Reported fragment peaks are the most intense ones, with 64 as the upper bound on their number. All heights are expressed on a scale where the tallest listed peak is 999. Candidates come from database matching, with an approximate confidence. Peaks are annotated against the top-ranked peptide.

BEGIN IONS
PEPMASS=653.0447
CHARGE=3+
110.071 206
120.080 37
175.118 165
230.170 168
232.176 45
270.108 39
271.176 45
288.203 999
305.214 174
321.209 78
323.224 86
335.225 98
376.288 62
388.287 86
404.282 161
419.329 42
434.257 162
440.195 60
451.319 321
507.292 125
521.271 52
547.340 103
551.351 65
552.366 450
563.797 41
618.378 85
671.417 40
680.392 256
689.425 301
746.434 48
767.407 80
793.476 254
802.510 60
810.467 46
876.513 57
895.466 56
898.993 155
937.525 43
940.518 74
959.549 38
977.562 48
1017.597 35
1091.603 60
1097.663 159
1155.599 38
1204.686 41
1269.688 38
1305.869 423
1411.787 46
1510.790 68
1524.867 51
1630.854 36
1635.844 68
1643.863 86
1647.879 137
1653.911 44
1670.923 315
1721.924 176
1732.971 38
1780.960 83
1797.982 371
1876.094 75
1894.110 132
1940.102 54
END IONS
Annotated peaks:
| m/z | ion |
|---|---|
| 552.366 | y(2) |
| 451.319 | y(1) |
| 689.425 | y(3) |
| 680.392 | b(3) |
| 793.476 | b(4) |
| 110.071 | imm H |
| 305.214 | whole tag |
| 404.282 | b(1) |
| 940.518 | b(5) |
| 551.351 | b(2) |
| 376.288 | a(1) |
| 1091.603 | b(7)-CH4SO |
| 802.510 | y(4) |
| 876.513 | b(5)-CH4SO |
| 977.562 | b(6)-CH4SO |
| 1204.686 | b(8)-CH4SO |
| 671.417 | y(3)-H2O |
| 1155.599 | b(7) |
| 120.080 | imm F |
| 1017.597 | y(6) |
Candidate sequences:
  (+304.21)-VFELM(+15.99)TNLHTK(+304.21) (prob. 0.90)
Precursor error: +6.3 ppm; Share of listed intensity explained: 34%; Backbone bonds with an ion: 9 of 10; From protein: Proteasome activator complex subunit 1 (Psme1, P97371); Precursor neutral mass: 1956.112 Da; Residues the ladder does not order: T6-N7

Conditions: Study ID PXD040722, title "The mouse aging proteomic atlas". The sample comes from Mus musculus. Conditions of this sample: strain: C57BL/6J; genotype: wild type; mixed in run: ages 6, 15, 24 and 30 months. The sample was digested using trypsin. Instrument of acquisition: Orbitrap Fusion Lumos.